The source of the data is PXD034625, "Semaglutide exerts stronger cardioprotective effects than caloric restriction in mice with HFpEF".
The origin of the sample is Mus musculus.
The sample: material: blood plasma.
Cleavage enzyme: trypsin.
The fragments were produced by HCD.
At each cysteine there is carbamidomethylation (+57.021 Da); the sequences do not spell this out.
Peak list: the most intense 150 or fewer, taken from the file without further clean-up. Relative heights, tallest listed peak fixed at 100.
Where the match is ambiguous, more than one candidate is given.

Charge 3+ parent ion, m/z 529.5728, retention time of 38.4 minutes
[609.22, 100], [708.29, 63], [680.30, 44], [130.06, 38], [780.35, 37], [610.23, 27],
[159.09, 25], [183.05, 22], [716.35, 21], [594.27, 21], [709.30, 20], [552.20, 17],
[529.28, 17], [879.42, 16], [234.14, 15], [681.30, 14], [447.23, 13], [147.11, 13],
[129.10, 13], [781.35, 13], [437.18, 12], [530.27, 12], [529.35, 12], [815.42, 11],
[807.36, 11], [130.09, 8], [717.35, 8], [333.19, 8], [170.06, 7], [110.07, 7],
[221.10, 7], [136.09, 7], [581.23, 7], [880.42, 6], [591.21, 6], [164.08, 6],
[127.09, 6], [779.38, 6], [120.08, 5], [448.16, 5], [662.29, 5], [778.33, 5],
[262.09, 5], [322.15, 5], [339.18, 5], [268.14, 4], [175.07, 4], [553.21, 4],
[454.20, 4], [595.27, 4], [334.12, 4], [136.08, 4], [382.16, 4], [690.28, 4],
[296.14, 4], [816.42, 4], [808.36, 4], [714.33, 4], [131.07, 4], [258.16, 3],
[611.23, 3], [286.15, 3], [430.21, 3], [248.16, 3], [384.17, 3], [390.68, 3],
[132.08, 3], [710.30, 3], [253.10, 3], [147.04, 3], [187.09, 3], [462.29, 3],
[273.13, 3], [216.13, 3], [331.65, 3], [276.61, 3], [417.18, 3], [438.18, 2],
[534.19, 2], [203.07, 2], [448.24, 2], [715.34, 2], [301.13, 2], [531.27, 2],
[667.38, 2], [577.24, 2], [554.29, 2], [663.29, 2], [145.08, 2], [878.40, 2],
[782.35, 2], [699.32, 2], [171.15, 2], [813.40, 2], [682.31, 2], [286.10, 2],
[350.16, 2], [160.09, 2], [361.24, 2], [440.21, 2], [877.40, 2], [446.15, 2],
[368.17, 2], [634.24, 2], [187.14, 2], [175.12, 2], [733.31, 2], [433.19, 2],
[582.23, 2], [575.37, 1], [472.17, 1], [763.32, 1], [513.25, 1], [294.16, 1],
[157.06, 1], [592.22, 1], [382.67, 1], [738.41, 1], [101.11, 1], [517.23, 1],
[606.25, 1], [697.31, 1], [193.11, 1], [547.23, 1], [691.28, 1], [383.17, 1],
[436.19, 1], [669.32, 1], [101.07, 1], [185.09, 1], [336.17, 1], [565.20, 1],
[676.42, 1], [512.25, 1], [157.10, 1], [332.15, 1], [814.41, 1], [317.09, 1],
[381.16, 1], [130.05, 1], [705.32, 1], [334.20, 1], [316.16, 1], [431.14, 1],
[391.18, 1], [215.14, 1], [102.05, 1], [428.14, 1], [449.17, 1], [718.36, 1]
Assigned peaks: 147.11 is y1; 333.19 is y2; 447.23 is y3; 594.27 is y4; 780.35 is y5; 390.68 is y5^2; 879.42 is y6; 440.21 is y6^2; 164.08 is b1; 221.10 is b2; 322.15 is b3; 437.18 is b4; 552.20 is b5; 276.61 is b5^2; 609.22 is b6; 708.29 is b7; 807.36 is b8; 129.10 is y1-H2O; 130.09 is y1-NH3; 316.16 is y2-NH3; 430.21 is y3-NH3; 530.27 is y4-CH4SO; 577.24 is y4-NH3; 716.35 is y5-CH4SO; 763.32 is y5-NH3; 382.16 is y5-NH3^2; 815.42 is y6-CH4SO; 534.19 is b5-H2O; 591.21 is b6-H2O; 690.28 is b7-H2O; 136.09 is a1; 193.11 is a2; 294.16 is a3; 581.23 is a6; 680.30 is a7; 157.10 is GV internal; 258.16 is VW-CO internal; 262.09 is M(+15.99)N internal; 273.13 is NW-CO internal; 286.15 is VW internal; 301.13 is NW internal; 334.12 is WM(+15.99) internal; 433.19 is VWM(+15.99) internal; 448.16 is WM(+15.99)N internal; 547.23 is VWM(+15.99)N internal; 634.24 is WM(+15.99)NW internal; 101.11 is K immonium; 110.07 is H immonium; 159.09 is W immonium; 160.09 is W immonium 13C; 334.20 is y2 13C; 382.67 is y5-NH3^2 13C; 383.17 is y5-NH3^2 13C2; 391.18 is y5^2 13C; 438.18 is b4 13C; 448.24 is y3 13C; 449.17 is WM(+15.99)N internal 13C; 531.27 is y4-CH4SO 13C; 553.21 is b5 13C; 582.23 is a6 13C; 592.22 is b6-H2O 13C; 595.27 is y4 13C; 610.23 is b6 13C; 611.23 is b6 13C2; 681.30 is a7 13C; 682.31 is a7 13C2; 691.28 is b7-H2O 13C; 709.30 is b7 13C; 710.30 is b7 13C2; 717.35 is y5-CH4SO 13C; 718.36 is y5-CH4SO 13C2; 781.35 is y5 13C; 782.35 is y5 13C2; 808.36 is b8 13C; 816.42 is y6-CH4SO 13C; 880.42 is y6 13C
Peptide: (+26.02)-HGTDDGVVWM(+15.99)NWK 0.85; or something else 0.15
Mods: an acetaldehyde adduct on the N-terminus and oxidation on M10 | Mass error: -1.1 ppm | Matched intensity: 72% | Bond coverage: 12 of 12 | From protein: Fibrinogen beta chain (Fgb, Q8K0E8) | Position in protein: 449-461